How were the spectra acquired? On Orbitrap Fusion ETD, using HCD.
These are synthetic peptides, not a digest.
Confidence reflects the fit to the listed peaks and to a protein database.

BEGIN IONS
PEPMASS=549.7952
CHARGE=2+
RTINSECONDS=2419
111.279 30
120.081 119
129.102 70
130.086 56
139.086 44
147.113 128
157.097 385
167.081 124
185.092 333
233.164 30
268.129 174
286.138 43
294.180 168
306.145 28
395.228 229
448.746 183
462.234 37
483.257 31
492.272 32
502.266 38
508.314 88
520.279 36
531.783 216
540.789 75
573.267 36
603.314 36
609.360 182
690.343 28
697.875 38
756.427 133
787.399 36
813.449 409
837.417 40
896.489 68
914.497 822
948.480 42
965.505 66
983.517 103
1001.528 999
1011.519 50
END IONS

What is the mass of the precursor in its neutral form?
1097.576 Da, which is the difference m/z − 1.00728 multiplied by 2.

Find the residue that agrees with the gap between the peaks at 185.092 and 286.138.
They sit 101.046 apart, and that matches threonine (T) (residue mass 101.048).

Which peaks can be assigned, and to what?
[(120.081, "imm F"), (129.102, "y1-H2O"), (130.086, "y1-NH3"), (147.113, "y1"), (157.097, "a2"), (167.081, "b2-H2O"), (185.092, "b2"), (268.129, "b3-H2O"), (286.138, "b3"), (294.180, "y2"), (306.145, "int. TGF"), (395.228, "y3"), (448.746, "y8-H2O++"), (508.314, "y4"), (540.789, "p-H2O++"), (573.267, "b6-H2O"), (609.360, "y5"), (756.427, "y6"), (787.399, "b8-H2O"), (813.449, "y7"), (896.489, "y8-H2O"), (914.497, "y8"), (983.517, "y9-H2O"), (1001.528, "y9")]

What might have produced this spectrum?
PSTGFTLTFK
ID confidence: very strong, 99%
Alternatives: n/a

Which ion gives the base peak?
That's y9 at m/z 1001.528, in other words the last 9 residues (STGFTLTFK), charge 1+.

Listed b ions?
b2 and b3.